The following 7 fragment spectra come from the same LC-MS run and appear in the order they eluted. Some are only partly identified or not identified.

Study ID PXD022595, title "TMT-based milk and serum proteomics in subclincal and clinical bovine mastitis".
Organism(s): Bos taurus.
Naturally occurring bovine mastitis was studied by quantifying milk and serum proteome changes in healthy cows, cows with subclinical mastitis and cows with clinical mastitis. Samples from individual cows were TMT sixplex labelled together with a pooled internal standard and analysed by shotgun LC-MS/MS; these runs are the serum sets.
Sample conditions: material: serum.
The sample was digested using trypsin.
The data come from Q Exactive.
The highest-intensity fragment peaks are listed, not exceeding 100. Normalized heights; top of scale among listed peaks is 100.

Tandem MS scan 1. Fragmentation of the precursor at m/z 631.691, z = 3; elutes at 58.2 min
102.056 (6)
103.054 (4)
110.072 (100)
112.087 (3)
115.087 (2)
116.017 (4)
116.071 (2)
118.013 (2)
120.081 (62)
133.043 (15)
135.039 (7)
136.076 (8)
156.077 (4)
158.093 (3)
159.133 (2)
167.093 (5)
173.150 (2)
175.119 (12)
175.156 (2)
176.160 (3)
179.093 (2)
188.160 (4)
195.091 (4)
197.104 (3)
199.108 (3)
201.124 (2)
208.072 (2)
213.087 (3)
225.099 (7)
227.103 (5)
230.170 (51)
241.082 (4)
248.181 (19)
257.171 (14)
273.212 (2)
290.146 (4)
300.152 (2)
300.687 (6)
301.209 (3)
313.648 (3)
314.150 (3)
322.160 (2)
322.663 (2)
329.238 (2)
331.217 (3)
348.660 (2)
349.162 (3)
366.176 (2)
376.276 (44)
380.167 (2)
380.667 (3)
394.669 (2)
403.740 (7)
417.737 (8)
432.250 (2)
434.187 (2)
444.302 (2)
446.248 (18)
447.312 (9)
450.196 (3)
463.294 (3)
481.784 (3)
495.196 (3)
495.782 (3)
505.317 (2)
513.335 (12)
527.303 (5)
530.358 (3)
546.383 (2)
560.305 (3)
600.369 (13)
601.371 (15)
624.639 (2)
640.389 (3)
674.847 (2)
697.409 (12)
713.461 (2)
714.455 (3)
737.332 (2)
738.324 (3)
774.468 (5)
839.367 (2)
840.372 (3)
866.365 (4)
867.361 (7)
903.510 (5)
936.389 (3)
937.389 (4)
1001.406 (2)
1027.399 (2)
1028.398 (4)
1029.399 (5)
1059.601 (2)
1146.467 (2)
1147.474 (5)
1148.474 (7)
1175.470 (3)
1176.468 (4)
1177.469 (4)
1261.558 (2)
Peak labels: 376.276: y1 +K(+229.16), 447.312: y2 +A, 546.383: y3 +V, 774.468: y6 +GGN, 903.510: y7 +E, 1059.601: y9 +GV, 301.209: b1 +(+229.16)-A, 527.303: b3 +PE, 640.389: b4 +L, 697.409: b5 +G, 417.737: b6++ +H, 446.248: b7++ +G, 495.782: b8++ +V, 560.305: b9++ +E, 273.212: a1, 102.056: imm(E), 110.072: imm(H), 230.170: whole tag
Interpretation: (+229.16)-APELGHGVEGGNVAK(+229.16) (99%)
Mods: a TMT 6/10/11-plex tag on the N-terminus and a TMT 6/10/11-plex tag on K15
Monoisotopic mass: 1892.0522 Da
Backbone bonds with an ion: 11 of 14
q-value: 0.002

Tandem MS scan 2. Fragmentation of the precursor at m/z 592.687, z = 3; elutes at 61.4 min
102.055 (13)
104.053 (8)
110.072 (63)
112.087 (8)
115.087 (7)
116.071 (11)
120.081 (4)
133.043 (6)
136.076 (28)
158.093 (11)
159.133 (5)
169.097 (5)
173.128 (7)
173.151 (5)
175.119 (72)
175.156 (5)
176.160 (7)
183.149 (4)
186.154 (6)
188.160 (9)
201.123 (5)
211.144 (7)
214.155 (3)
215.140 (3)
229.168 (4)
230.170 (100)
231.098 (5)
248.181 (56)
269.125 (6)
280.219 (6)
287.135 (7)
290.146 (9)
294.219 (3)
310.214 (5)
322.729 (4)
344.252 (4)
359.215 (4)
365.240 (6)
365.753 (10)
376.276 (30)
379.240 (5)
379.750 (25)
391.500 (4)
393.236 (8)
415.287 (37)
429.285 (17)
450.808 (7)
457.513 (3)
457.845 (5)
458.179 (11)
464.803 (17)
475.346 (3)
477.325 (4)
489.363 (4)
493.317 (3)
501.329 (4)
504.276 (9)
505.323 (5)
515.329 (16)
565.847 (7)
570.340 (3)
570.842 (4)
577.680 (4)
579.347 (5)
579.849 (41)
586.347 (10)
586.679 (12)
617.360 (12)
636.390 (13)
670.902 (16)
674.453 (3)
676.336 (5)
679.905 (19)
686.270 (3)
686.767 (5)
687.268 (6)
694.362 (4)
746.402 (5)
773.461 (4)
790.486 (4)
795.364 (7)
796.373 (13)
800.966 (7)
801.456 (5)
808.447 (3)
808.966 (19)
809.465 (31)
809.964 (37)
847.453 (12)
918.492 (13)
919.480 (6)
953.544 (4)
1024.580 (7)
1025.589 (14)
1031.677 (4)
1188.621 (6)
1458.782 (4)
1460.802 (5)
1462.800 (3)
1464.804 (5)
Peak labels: 175.119: y1 +R, 504.276: y4 +SIE, 617.360: y5 +I, 746.402: y6 +E, 847.453: y7 +T, 918.492: y8 +A, 1188.621: y11 +GNV, 294.219: b1++ +(+229.16)-K(+229.16), 322.729: b2++ +G, 379.750: b3++ +N, 429.285: b4++ +V, 464.803: b5++ +A, 515.329: b6++ +T, 579.849: b7++ +E, 636.390: b8++ +I, 679.905: b9++ +S, 800.966: b11++ +IE, 158.093: y1-NH3, 287.135: y2-NH3, 570.842: b7-H2O++, 670.902: b9-H2O++, 586.347: precursor-H2O+++, 586.679: precursor-NH3+++, 102.055: imm(E), 112.087: imm(R-NH3), 230.170: whole tag
Interpretation: (+229.16)-K(+229.16)GNVATEISIER isolated at M+1 (99%)
Mods: a TMT 6/10/11-plex tag on the N-terminus and a TMT 6/10/11-plex tag on K1
Monoisotopic mass: 1774.0354 Da
Backbone bonds with an ion: 10 of 11
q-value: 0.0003

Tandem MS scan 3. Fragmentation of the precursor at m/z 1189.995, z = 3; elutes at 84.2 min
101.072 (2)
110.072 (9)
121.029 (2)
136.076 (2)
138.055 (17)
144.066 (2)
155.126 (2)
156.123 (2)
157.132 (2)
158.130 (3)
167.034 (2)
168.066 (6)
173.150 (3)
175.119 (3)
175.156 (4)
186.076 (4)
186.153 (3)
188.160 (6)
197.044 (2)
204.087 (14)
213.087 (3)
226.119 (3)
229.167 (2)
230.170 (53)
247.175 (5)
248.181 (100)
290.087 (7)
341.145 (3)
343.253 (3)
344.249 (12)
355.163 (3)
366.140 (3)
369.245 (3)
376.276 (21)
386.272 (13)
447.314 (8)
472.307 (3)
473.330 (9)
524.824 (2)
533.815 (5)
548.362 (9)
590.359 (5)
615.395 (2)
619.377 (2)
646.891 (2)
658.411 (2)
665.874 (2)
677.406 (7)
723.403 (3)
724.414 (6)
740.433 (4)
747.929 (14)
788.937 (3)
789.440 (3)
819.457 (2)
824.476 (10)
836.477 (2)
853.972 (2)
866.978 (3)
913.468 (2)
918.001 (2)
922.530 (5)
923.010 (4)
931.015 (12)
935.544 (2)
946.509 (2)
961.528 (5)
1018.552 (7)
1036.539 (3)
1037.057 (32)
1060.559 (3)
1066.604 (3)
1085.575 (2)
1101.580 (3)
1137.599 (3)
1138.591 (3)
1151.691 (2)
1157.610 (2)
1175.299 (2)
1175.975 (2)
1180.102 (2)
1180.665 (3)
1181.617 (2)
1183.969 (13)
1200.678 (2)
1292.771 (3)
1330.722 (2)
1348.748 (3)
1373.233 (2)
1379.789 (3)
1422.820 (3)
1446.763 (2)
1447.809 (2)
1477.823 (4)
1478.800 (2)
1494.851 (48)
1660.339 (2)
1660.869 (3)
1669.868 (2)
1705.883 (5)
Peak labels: 175.119: y1 +R, 723.403: y11++, 386.272: b1 +(+229.16)-R, 740.433: b4 +PQE, 1066.604: b7 +LVN, 533.815: b7++, 590.359: b8++ +L, 1292.771: b9 +L, 646.891: b9++, 1494.851: b11 +SD, 747.929: b11++, 853.972: b13++ +PD, 918.001: b14++ +Q, 946.509: b15++ +G, 1060.559: b17++ +VE, 836.477: b5-NH3, 935.544: b6-NH3, 1477.823: b11-NH3, 1101.580: b18-NH3++, 341.145: internal-PDQ, 355.163: internal-PQE, 101.072: imm(Q), 110.072: imm(H), 230.170: whole tag
Interpretation: (+229.16)-RPQELVNLLSDPDQGVEVTGHFETAK(+229.16)AR isolated at M+3 (80%); alternatively none of these (20%)

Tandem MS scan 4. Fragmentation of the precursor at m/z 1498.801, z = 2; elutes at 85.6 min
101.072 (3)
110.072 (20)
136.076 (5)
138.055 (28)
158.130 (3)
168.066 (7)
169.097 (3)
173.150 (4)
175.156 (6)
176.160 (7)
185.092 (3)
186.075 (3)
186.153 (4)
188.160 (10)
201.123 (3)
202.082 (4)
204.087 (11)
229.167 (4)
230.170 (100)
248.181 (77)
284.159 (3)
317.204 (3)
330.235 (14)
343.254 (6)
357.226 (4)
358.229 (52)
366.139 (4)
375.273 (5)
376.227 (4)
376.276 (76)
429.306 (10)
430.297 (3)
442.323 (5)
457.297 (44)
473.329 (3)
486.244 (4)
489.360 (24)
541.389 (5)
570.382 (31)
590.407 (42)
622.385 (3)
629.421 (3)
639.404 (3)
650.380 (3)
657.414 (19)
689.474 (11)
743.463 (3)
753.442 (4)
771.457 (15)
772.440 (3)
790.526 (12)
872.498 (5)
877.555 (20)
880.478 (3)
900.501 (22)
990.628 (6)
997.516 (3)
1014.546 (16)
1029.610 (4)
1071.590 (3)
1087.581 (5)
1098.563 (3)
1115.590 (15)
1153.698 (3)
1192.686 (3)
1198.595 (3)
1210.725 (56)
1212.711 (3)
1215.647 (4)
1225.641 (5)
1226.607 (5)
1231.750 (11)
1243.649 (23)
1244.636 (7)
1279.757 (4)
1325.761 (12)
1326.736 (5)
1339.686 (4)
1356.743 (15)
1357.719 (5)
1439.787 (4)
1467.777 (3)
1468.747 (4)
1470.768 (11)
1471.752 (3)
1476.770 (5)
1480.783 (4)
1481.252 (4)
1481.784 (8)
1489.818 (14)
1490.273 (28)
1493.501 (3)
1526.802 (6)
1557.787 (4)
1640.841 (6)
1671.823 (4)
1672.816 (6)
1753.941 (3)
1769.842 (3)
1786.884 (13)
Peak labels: 376.276: y1 +K(+229.16), 489.360: y2 +I, 590.407: y3 +T, 689.474: y4 +V, 790.526: y5 +T, 877.555: y6 +S, 990.628: y7 +L, 1153.698: y8 +Y, 1210.725: y9 +G, 1325.761: y10 +N(+0.98), 1439.787: y11 +N, 1526.802: y12 +S, 1640.841: y13 +N, 1753.941: y14 +L, 358.229: b1 +(+229.16)-Q, 457.297: b2 +V, 570.382: b3 +L, 657.414: b4 +S, 771.457: b5 +N, 900.501: b6 +E, 1014.546: b7 +N, 1115.590: b8 +T, 1243.649: b9 +Q, 1356.743: b10 +L, 1470.768: b11 +N, 1557.787: b12 +S, 1671.823: b13 +N, 1786.884: b14 +N(+0.98), 639.404: b4-H2O, 753.442: b5-H2O, 997.516: b7-NH3, 1098.563: b8-NH3, 1225.641: b9-H2O, 1226.607: b9-NH3, 1339.686: b10-NH3, 1769.842: b14-NH3, 330.235: a1, 429.306: a2, 629.421: a4, 743.463: a5, 1215.647: a9, 1489.818: precursor-H2O++, 1490.273: precursor-NH3++, 201.123: internal-LS, 202.082: internal-SN, 101.072: imm(Q), 136.076: imm(Y), 230.170: whole tag, 1672.816: b13 isotope
Interpretation: (+229.16)-QVLSNENTQLNSNN(+0.98)GYLSTVTIK(+229.16) (99%)
Mods: a TMT 6/10/11-plex tag on the N-terminus, deamidation on N14 and a TMT 6/10/11-plex tag on K23
Monoisotopic mass: 2995.5868 Da
Backbone bonds with an ion: 22 of 22
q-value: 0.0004

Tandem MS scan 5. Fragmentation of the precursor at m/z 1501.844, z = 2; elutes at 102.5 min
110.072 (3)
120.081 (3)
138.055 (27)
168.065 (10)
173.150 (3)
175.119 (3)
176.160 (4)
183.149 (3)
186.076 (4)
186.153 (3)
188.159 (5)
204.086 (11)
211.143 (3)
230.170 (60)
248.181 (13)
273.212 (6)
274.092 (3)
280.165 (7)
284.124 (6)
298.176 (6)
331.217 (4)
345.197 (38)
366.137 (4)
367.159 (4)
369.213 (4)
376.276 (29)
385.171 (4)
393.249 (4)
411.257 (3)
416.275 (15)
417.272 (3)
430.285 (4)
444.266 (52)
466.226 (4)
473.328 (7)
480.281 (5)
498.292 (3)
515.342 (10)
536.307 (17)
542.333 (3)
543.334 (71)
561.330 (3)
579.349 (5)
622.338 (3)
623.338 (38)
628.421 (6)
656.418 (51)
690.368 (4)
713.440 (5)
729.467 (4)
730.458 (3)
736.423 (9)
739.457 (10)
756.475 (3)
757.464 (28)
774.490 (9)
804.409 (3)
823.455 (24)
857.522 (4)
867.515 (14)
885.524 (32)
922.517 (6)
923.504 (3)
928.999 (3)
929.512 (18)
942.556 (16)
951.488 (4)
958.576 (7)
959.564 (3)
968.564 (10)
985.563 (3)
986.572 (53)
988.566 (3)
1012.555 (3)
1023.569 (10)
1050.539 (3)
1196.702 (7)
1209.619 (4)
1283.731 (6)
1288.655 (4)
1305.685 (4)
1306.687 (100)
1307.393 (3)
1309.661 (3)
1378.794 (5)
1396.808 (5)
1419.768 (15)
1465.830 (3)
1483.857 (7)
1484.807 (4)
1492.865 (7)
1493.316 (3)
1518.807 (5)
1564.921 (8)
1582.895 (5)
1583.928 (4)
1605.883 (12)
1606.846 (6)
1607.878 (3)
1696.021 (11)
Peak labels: 376.276: y1 +K(+229.16), 536.307: y2 +C(+57.02), 623.338: y3 +S, 736.423: y4 +I, 823.455: y5 +S, 922.517: y6 +V, 1023.569: y7 +T, 1306.687: y10 +PGE, 1419.768: y11 +I, 1605.883: y13 +SV, 345.197: b1 +(+229.16)-D, 444.266: b2 +V, 543.334: b3 +V, 656.418: b4 +L, 757.464: b5 +T, 885.524: b6 +Q, 986.572: b7 +T, 1196.702: b9 +PL, 1283.731: b10 +S, 1483.857: b12 +LS, 1696.021: b14 +VI, 739.457: b5-H2O, 867.515: b6-H2O, 968.564: b7-H2O, 1564.921: b13-H2O, 416.275: a2, 515.342: a3, 628.421: a4, 729.467: a5, 958.576: a7, 183.149: internal-PL-CO, 211.143: internal-PL, 280.165: internal-PLS-H2O, 284.124: internal-PGE, 298.176: internal-PLS, 385.171: internal-PGET, 411.257: internal-PLSL, 498.292: internal-PLSLS, 230.170: whole tag
Interpretation: (+229.16)-DVVLTQTPLSLSVIPGETVSISC(+57.02)K(+229.16) isolated at M+1 (99%)
Mods: a TMT 6/10/11-plex tag on the N-terminus, carbamidomethylation on C23 and a TMT 6/10/11-plex tag on K24
Monoisotopic mass: 3000.6823 Da
Backbone bonds with an ion: 20 of 23
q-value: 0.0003

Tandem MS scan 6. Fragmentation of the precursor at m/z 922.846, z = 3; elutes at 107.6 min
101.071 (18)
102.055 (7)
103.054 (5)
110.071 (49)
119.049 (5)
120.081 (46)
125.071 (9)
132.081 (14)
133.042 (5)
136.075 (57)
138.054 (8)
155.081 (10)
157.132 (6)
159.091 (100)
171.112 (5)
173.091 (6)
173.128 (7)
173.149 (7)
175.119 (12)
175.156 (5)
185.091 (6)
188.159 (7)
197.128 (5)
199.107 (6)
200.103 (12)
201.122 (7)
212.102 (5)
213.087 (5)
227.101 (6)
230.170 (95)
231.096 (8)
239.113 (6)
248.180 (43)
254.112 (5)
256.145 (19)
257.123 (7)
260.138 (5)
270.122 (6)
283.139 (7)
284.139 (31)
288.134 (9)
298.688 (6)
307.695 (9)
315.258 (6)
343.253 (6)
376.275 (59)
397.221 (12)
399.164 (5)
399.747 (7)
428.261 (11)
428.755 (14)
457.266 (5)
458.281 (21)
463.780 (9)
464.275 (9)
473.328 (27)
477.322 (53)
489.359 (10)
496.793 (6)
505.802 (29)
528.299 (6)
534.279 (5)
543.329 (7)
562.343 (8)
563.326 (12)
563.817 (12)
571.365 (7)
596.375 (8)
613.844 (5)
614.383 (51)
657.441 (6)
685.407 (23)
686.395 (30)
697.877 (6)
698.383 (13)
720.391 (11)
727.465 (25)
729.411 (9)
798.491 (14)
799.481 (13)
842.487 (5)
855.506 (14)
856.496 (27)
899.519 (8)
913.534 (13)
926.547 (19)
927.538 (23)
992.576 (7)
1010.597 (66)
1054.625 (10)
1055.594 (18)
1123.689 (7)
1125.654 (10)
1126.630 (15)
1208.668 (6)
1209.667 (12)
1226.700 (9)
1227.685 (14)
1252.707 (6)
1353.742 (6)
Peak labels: 376.275: y1 +K(+229.16), 477.322: y2 +T, 614.383: y3 +H, 307.695: y3++, 727.465: y4 +L, 1010.597: y6 +PW, 505.802: y6++, 1123.689: y7 +L, 562.343: y7++, 343.253: b1 +(+229.16)-L, 458.281: b2 +D, 571.365: b3 +L, 685.407: b4 +N, 798.491: b5 +L, 855.506: b6 +G, 926.547: b7 +A, 1055.594: b8 +Q(+0.98), 1126.630: b9 +A, 1227.685: b10 +T, 596.375: y3-H2O, 298.688: y3-H2O++, 496.793: y6-H2O++, 1209.667: b10-H2O, 315.258: a1, 155.081: internal-AT-H2O, 171.112: internal-LG, 173.091: internal-AT, 213.087: internal-TE-H2O, 231.096: internal-TE, 239.113: internal-HT, 256.145: internal-PW-CO, 260.138: internal-TW-CO, 270.122: internal-TW-H2O, 284.139: internal-PW, 288.134: internal-TW, 397.221: internal-LPW, 534.279: internal-PWLH, 102.055: imm(E), 110.071: imm(H), 159.091: imm(W), 230.170: whole tag
Interpretation: (+229.16)-LDLNLGAQ(+0.98)ATWTELPWLHTK(+229.16) (50%); alternatively (+229.16)-LDLN(+0.98)LGAQATWTELPWLHTK(+229.16) (45%)
These differ only in where the modification sits.

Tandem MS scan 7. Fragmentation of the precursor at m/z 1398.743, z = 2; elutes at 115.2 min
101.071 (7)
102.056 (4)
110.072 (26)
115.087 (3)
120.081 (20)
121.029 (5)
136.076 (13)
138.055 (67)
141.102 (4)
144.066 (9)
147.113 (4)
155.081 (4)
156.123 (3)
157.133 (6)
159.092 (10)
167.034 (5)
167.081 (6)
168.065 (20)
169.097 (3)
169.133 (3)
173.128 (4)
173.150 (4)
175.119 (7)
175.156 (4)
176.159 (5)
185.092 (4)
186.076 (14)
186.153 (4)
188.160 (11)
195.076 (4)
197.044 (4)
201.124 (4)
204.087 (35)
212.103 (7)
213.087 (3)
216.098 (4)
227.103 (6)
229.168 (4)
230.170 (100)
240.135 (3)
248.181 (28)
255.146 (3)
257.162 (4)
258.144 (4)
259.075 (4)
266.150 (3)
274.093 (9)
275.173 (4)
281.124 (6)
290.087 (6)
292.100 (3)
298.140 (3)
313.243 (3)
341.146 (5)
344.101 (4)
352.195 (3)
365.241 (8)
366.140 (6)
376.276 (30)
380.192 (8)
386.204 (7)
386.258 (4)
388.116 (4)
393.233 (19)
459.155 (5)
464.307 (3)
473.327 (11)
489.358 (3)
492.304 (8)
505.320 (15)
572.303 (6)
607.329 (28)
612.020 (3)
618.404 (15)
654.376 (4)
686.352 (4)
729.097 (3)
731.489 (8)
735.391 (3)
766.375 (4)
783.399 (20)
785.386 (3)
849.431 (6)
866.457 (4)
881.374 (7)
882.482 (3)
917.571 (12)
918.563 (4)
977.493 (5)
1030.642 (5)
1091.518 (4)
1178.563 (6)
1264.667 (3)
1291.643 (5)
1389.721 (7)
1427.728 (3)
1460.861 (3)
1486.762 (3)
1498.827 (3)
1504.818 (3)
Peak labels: 376.276: y1 +K(+229.16), 505.320: y2 +E, 618.404: y3 +I, 731.489: y4 +L, 917.571: y5 +W, 1030.642: y6 +L, 1504.818: y10, 393.233: b1 +(+229.16)-Y, 492.304: b2 +V, 607.329: b3 +D, 735.391: b4 +Q, 849.431: b5 +N, 977.493: b6 +Q, 1091.518: b7 +N, 1178.563: b8 +S, 1291.643: b9 +I, 365.241: a1, 464.307: a2, 1389.721: precursor-NH3++, 101.071: imm(Q), 102.056: imm(E), 136.076: imm(Y), 159.092: imm(W), 230.170: whole tag
Interpretation: (+229.16)-YVDQNQNSIC(+57.02)NSLLWLIEK(+229.16) isolated at M+1 (50%); alternatively (+229.16)-YVDQNQNSIC(+57.02)NSLLWLLEK(+229.16) isolated at M+1 (50%)
Leucine and isoleucine cannot be told apart here.